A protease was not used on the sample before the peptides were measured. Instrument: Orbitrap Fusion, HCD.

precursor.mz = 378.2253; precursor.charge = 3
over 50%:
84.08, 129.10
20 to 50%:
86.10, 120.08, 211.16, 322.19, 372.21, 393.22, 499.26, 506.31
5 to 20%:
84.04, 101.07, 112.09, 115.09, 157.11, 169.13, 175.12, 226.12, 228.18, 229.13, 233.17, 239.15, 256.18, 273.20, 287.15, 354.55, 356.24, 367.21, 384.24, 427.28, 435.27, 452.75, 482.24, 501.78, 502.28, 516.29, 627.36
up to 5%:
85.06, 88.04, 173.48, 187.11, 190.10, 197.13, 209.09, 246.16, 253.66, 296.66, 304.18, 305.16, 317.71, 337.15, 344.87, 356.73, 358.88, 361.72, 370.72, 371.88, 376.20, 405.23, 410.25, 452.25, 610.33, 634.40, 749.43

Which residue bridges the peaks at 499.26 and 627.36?
Measured gap 128.10 versus residue mass 128.09: a match to lysine (K).

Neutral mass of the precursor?
1131.654 Da. Working: subtract the proton mass 1.00728 from the m/z, then multiply by 3.

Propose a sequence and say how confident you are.
RVQDKIFRA
Probability correct: 99%

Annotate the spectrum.
84.04  imm(Q-NH3)
84.08  imm(K-NH3)
86.10  imm(L/I)
88.04  imm(D)
101.07  imm(Q)
112.09  imm(R-NH3)
120.08  b2-NH3^2+
228.18  a2
229.13  y2-NH3
239.15  b2-NH3
246.16  y2
253.66  y4^2+
256.18  b2
304.18  FR internal
317.71  y5^2+
356.24  a3
361.72  b6-H2O^2+
367.21  b3-NH3
370.72  b6^2+
376.20  y3-NH3
384.24  b3
393.22  y3
482.24  b4-NH3
499.26  b4
506.31  y4
610.33  b5-NH3
627.36  b5
634.40  y5
749.43  y6

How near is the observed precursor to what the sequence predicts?
Against the calculated m/z of 378.2244, the error is +2.5 ppm.

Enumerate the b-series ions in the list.
b2, b3, b4, b5 and b6.

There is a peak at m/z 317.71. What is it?
The ion at m/z 317.71 is y5^2+, corresponding to the last 5 residues (KIFRA), charge 2+.